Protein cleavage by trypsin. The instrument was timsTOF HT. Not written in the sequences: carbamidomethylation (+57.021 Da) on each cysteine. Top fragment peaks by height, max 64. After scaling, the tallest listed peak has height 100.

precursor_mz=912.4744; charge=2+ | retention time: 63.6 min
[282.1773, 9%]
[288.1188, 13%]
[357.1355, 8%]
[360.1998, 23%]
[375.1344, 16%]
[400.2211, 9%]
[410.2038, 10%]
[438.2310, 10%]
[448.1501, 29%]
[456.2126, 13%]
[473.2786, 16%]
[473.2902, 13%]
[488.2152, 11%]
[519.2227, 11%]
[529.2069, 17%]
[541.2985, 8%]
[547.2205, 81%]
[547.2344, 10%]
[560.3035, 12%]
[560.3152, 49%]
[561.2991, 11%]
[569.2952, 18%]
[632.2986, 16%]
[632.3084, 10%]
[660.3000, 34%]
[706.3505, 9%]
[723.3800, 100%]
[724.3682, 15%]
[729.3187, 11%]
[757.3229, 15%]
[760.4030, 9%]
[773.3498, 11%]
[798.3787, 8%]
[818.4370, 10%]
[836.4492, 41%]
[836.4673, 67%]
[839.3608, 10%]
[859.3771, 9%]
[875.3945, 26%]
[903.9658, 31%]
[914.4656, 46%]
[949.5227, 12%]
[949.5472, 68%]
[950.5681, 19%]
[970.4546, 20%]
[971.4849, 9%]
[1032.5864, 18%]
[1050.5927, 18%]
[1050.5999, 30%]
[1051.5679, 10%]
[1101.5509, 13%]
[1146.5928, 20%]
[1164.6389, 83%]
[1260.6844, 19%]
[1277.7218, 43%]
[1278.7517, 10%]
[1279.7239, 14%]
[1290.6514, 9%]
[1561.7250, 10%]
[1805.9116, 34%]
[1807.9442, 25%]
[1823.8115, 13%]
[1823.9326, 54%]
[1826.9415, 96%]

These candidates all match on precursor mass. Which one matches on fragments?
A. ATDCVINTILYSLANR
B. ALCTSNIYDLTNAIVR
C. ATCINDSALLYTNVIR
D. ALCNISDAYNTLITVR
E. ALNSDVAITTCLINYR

Option A. How many b and y ions does each candidate match? 15 for A, 0 for B, 0 for C, 1 for D and 0 for E.

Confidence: firm
Fragment matches: {"288.12": "b3", "360.20": "y3", "375.13": "int(DCV)", "448.15": "b4", "473.28": "y4", "488.22": "int(DCVI)", "519.22": "a5", "529.21": "b5-H2O", "547.22": "b5", "560.32": "y5", "632.31": "a6", "660.30": "b6", "706.35": "y6-NH3", "723.38": "y6", "757.32": "b7-NH3", "760.40": "y13-NH3 2+", "836.47": "y7", "875.39": "b8", "903.97": "precursor-NH3 2+", "949.55": "y8", "1032.59": "y9-H2O", "1050.59": "y9", "1101.55": "b10", "1164.64": "y10", "1260.68": "y11-NH3", "1277.72": "y11", "1823.93": "precursor"}